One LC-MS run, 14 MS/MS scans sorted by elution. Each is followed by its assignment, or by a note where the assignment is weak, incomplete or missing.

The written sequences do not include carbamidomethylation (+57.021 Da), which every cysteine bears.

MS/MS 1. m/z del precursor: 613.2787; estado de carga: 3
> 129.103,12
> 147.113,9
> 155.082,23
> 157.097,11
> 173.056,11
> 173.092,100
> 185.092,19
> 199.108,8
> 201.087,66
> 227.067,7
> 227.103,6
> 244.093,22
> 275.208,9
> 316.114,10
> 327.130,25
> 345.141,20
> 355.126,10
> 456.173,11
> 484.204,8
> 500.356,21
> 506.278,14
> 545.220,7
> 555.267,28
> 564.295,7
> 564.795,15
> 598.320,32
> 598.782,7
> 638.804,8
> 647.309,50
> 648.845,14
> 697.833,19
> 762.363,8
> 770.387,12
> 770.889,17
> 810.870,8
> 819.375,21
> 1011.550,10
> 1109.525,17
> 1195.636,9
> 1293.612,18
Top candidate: unidentified

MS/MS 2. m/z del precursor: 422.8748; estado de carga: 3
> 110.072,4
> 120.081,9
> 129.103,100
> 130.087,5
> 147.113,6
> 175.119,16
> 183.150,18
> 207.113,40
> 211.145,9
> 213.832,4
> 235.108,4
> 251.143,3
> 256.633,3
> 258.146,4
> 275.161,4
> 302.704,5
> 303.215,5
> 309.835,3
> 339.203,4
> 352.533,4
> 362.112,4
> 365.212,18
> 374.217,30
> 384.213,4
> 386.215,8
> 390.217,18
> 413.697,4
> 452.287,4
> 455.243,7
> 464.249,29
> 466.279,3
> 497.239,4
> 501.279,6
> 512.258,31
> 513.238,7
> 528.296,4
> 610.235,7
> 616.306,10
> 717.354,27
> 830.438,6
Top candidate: [Acetyl]-AKPLTDS[Phospho]EKR (99%)
Modifications: acetylation on the N-terminus and phosphorylation on S7 | Error: +0.7 ppm | Explained intensity: 29%
Fragment ions: y1 = 175.119, y4-H3PO4^2+ = 251.143, y2 = 303.215, b3 = 339.203, p-H3PO4^3+ = 390.217, b4 = 452.287, y8-H3PO4^2+ = 464.249, y4-H3PO4 = 501.279, y8^2+ = 513.238, y9-H3PO4^2+ = 528.296, y5-H3PO4 = 616.306, y6-H3PO4 = 717.354, y7-H3PO4 = 830.438

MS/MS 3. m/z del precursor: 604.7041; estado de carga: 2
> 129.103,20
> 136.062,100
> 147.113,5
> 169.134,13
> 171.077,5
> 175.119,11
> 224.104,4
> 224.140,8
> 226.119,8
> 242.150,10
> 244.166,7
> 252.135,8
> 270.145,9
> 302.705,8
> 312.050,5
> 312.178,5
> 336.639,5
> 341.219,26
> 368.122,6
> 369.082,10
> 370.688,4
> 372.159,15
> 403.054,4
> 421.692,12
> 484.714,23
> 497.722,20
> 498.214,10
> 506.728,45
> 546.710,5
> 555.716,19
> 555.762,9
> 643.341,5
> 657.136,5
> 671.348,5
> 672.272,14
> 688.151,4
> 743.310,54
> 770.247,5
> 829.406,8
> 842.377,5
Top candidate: S[Phospho]TVAS[Phospho]CMHR (70%) / ST[Phospho]VAS[Phospho]CMHR (30%)
Positional isomers that this scan does not fully resolve.
Fragment ions (first sequence): b2-H3PO4 = 171.077, y1 = 175.119, b3-H3PO4 = 270.145, y2 = 312.178, y5-H3PO4^2+ = 336.639, b3 = 368.122, y6-H3PO4^2+ = 372.159, y7-H3PO4^2+ = 421.692, p-H3PO4^2+ = 555.716, y5-H3PO4 = 672.272, y6-H3PO4 = 743.310, y5 = 770.247, y7-H3PO4 = 842.377

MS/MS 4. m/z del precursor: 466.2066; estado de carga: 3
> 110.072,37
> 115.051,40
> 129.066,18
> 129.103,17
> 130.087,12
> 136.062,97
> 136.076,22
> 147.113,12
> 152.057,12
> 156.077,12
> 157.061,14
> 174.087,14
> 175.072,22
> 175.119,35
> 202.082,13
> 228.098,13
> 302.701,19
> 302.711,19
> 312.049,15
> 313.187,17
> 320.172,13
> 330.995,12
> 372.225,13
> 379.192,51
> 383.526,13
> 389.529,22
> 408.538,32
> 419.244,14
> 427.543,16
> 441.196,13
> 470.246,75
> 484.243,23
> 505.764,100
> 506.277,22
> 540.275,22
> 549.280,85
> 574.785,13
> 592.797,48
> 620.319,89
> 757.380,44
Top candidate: GGSSAS[Phospho]LHNSLMR (99%)
Modifications: phosphorylation on S6 | Error: +1.0 ppm | Explained intensity: 60%
Fragment ions: Imm-H = 110.072, b2 = 115.051, int. SS-H2O = 157.061, a3 = 174.087, int. SS = 175.072, y1 = 175.119, b3 = 202.082, y6^2+ = 379.192, y3 = 419.244, y8-H3PO4^2+ = 470.246, y9-H3PO4^2+ = 505.764, y4 = 506.277, y10-H3PO4^2+ = 549.280, y11-H3PO4^2+ = 592.797, y5 = 620.319, y6 = 757.380

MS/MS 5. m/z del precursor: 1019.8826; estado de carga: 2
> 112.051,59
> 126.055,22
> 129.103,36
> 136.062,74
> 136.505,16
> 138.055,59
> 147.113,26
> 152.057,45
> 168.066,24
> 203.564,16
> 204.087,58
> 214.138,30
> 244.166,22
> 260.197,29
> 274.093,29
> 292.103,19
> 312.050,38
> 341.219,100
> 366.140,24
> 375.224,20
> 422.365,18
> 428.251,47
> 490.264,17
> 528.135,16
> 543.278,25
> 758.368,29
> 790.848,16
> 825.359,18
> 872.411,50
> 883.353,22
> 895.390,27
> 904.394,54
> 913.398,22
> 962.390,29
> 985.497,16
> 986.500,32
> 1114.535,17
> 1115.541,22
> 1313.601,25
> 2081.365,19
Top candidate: S[Phospho]ASSDTS[Phospho]EELNSQDSPPK (20%) / SASS[Phospho]DTS[Phospho]EELNSQDSPPK (15%) / S[Phospho]ASSDT[Phospho]SEELNSQDSPPK (15%) / SASS[Phospho]DT[Phospho]SEELNSQDSPPK (15%)
Positional isomers that this scan does not fully resolve.
Fragment ions (first sequence): y1-H2O = 129.103, y1 = 147.113, y2 = 244.166, y3 = 341.219, y4 = 428.251, b5 = 528.135, y5 = 543.278, y7 = 758.368, y8 = 872.411, y9 = 985.497, y10 = 1114.535, y10 iso1 = 1115.541

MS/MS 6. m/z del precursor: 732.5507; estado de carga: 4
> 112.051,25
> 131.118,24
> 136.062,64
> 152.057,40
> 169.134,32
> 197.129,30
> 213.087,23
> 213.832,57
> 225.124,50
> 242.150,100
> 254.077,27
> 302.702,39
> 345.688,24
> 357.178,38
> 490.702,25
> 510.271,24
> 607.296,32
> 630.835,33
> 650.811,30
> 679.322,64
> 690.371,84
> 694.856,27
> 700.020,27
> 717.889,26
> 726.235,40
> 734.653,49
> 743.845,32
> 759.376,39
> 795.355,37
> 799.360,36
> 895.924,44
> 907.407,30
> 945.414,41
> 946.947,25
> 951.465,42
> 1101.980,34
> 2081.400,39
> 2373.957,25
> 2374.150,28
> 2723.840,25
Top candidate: LQDSS[Phospho]DPDTGSEEEGSSRLS[Phospho]PPHSPR (45%) / LQDS[Phospho]SDPDTGSEEEGSSRLS[Phospho]PPHSPR (20%) / LQDSS[Phospho]DPDTGSEEEGSS[Phospho]RLSPPHSPR (10%) / LQDSSDPDT[Phospho]GSEEEGSSRLS[Phospho]PPHSPR (5%)
Positional isomers that this scan does not fully resolve.
Fragment ions (first sequence): int. DP = 213.087, b2-NH3 = 225.124, b2 = 242.150, y6^2+ = 345.688, b3 = 357.178, y10^2+ = 607.296, y11^2+ = 650.811, y12^2+ = 679.322, y6 = 690.371, y13-H3PO4^2+ = 694.856, b6 = 726.235, y20^3+ = 734.653, y13^2+ = 743.845, y14-H2O^2+ = 799.360, y17-H3PO4^2+ = 895.924

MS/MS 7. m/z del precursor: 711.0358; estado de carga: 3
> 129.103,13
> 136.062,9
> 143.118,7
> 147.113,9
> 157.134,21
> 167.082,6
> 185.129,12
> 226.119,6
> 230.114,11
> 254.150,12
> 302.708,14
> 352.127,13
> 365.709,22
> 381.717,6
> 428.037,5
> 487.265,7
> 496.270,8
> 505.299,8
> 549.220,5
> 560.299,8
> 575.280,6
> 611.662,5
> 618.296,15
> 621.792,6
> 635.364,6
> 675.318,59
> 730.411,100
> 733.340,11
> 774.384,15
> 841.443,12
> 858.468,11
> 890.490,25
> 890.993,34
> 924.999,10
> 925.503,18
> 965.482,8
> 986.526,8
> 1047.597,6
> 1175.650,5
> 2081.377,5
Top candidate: no reliable match

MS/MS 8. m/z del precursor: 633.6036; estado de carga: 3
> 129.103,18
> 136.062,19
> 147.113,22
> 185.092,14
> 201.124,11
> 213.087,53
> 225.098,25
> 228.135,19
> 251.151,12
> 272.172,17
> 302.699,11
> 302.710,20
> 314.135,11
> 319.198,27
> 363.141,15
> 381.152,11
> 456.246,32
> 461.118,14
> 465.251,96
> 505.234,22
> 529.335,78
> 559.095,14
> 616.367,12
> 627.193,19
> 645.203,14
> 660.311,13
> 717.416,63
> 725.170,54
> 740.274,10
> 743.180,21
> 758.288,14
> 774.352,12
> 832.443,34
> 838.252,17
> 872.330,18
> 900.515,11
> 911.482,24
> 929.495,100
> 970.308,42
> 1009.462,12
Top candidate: SHS[Phospho]S[Phospho]PSLNPDTSPITAK (90%)
Modifications: phosphorylation on S3 and phosphorylation on S4 | Error: +1.6 ppm | Explained intensity: 81%
Fragment ions: y1-H2O = 129.103, y1 = 147.113, int. PS = 185.092, y2-NH3 = 201.124, int. PD = 213.087, b2 = 225.098, int. LN = 228.135, int. PDT = 314.135, y3 = 319.198, y9-H2O^2+ = 456.246, b4-H3PO4 = 461.118, y9^2+ = 465.251, y5 = 529.335, b4 = 559.095, y6 = 616.367, b6-H3PO4 = 645.203, y7 = 717.416, b6-H2O = 725.170, b6 = 743.180, b7-H3PO4 = 758.288, y8 = 832.443, b7-H2O = 838.252, b8-H3PO4 = 872.330, y9-H2O = 911.482, y9 = 929.495, b8 = 970.308

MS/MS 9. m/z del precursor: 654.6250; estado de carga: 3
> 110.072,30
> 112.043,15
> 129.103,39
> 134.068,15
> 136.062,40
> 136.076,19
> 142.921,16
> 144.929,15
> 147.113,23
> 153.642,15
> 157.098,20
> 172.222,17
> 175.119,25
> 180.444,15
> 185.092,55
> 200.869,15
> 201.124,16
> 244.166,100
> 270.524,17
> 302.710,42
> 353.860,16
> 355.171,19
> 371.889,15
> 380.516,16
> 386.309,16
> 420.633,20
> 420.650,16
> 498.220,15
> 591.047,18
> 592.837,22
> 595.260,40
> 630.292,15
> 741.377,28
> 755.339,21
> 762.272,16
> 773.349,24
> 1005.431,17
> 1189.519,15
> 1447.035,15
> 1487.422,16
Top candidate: M[Oxidation]GPSSSPIPSPS[Phospho]PSPTDPK (80%) / M[Oxidation]GPSSSPIPS[Phospho]PSPSPTDPK (5%)
Positional isomers that this scan does not fully resolve.
Fragment ions (first sequence): y1-H2O = 129.103, y1 = 147.113, y2 = 244.166, int. PSPTD = 498.220, y11^2+ = 595.260, y7 = 741.377, b8-H2O = 755.339, b8 = 773.349, y9 = 1005.431, y11 = 1189.519

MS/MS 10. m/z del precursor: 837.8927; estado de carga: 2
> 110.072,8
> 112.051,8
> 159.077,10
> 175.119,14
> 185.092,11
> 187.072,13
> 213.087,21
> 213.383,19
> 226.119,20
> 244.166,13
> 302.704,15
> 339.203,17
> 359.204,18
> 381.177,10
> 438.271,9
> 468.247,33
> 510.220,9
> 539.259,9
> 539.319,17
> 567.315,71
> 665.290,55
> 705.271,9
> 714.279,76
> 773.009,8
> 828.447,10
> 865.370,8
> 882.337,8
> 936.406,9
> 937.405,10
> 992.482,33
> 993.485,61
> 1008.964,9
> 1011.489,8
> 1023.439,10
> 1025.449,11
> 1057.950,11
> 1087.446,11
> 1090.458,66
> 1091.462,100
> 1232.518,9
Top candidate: no confident match

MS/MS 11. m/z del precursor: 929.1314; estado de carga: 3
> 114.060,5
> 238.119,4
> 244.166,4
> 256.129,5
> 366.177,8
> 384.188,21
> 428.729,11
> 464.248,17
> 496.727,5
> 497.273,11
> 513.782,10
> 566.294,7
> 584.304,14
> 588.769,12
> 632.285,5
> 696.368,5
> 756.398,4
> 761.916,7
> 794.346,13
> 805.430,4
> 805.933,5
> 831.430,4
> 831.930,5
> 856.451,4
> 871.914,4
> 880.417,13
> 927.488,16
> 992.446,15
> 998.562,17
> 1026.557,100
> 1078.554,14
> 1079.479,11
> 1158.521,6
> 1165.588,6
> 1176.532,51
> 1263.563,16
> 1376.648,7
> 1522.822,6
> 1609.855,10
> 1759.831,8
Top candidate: unassigned

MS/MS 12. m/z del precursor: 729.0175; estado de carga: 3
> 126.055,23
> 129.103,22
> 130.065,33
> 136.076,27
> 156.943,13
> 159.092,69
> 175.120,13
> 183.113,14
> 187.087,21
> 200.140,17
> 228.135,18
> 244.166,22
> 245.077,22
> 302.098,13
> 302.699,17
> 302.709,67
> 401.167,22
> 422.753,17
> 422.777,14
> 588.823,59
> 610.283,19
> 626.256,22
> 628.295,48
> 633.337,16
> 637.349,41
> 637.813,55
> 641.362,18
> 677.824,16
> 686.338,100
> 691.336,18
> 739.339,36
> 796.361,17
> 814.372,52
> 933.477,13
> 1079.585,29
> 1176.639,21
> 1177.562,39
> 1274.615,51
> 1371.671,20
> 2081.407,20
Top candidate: QVDEGVWPPPNNLLSQS[Phospho]PK (80%) / QVDEGVWPPPNNLLS[Phospho]QSPK (5%)
Positional isomers that this scan does not fully resolve.
Fragment ions (first sequence): y1-H2O = 129.103, Imm-W = 159.092, a2 = 200.140, b2 = 228.135, y2 = 244.166, int. DE = 245.077, int. DEG = 302.098, int. VDEG = 401.167, y11-H3PO4^2+ = 588.823, b6-H2O = 610.283, y5 = 626.256, b6 = 628.295, int. PPPNNL = 633.337, y12-H3PO4^2+ = 637.349, y11^2+ = 637.813, y6-H3PO4 = 641.362, y12-NH3^2+ = 677.824, y12^2+ = 686.338, y6 = 739.339, b7-H2O = 796.361, b7 = 814.372, y10-H3PO4 = 1079.585, y11-H3PO4 = 1176.639, y10 = 1177.562, y11 = 1274.615, y12 = 1371.671

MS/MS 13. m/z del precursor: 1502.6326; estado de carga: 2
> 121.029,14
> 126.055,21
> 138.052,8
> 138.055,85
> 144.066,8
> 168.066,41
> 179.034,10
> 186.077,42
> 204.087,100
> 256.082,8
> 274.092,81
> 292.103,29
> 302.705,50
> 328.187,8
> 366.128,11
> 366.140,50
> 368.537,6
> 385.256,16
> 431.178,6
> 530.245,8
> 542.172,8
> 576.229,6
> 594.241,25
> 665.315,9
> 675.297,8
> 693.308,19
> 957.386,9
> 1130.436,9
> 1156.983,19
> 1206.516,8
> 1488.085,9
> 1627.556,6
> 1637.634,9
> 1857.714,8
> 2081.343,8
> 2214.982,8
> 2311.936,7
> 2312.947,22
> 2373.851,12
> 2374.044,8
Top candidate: YSDVEVPASVTGYSFASDGDSGTCS[Phospho]PLR (50%) / YSDVEVPASVTGYSFASDGDS[Phospho]GTCSPLR (5%)
Positional isomers that this scan does not fully resolve.
Fragment ions (first sequence): b3 = 366.128, y3 = 385.256, b5-H2O = 576.229, b5 = 594.241, a6 = 665.315, b6-H2O = 675.297, b6 = 693.308, y8 = 957.386, y22 = 2311.936

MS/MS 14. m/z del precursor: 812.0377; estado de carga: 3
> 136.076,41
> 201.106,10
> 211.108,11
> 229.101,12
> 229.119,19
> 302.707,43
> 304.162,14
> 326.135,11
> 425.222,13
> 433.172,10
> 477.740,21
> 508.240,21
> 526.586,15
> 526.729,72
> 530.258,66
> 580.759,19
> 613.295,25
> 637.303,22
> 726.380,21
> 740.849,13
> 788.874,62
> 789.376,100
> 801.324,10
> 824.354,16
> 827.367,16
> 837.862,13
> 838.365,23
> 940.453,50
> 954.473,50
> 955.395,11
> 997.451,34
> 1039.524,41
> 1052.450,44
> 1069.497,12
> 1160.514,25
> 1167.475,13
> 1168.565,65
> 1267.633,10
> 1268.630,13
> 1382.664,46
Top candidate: [Gln->pyro-Glu]-QYGTISHGIVEVDPMLT[Phospho]PEER (99%)
Modifications: cyclisation to pyroglutamate on the N-terminus and phosphorylation on T17 | Error: -0.4 ppm | Explained intensity: 63% | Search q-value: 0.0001
Fragment ions: Imm-Y = 136.076, int. PM-CO = 201.106, int. VE-H2O = 211.108, int. PM = 229.101, int. VE = 229.119, y2 = 304.162, b4 = 433.172, y8-H3PO4^2+ = 477.740, y8^2+ = 526.729, y4 = 530.258, y5-H3PO4 = 613.295, y6-H3PO4 = 726.380, y6 = 824.354, b8 = 827.367, b9 = 940.453, y8-H3PO4 = 954.473, y7 = 955.395, b10 = 1039.524, y8 = 1052.450, y9-H3PO4 = 1069.497, y9 = 1167.475, b11 = 1168.565, b12 = 1267.633, b12 iso1 = 1268.630, b13 = 1382.664

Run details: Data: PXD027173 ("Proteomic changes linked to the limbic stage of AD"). The analysed material came from Homo sapiens. Conditions of this sample: material: brain tissue, hippocampal formation; clinical group: Alzheimer's disease (Braak stage III-IV); extract: Fe(III)-IMAC phosphopeptide enrichment. Digestion was done with trypsin. Which instrument and fragmentation? Q Exactive HF and HCD.